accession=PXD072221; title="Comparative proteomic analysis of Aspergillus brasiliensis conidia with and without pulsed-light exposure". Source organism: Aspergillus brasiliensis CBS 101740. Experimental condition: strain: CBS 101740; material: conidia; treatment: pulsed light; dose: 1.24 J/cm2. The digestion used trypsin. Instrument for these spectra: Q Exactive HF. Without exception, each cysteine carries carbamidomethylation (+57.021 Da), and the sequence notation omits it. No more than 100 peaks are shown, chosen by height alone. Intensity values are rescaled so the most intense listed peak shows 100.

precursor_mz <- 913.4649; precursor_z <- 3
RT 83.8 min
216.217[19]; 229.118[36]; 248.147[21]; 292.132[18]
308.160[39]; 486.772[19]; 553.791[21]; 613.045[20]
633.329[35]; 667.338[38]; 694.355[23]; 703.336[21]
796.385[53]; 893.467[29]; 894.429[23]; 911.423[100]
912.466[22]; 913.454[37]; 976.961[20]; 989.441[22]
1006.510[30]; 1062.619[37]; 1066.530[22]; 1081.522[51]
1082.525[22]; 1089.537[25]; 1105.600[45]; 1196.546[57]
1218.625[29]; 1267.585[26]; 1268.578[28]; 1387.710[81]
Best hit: ALSLGTNATLSIESLADGIDYGSTVNR 60%; none of these 40%
What each peak is: 633.329 (y(6)), 796.385 (y(7) +Y), 911.423 (y(8) +D), 1081.522 (y(10) +GI), 1196.546 (y(11) +D), 1267.585 (y(12) +A), 308.160 (y(6)-H2O^2), 1089.537 (y(21)-H2O^2), 229.118 (int(ID)), 1082.525 (y(10) isotope), 1268.578 (y(12) isotope)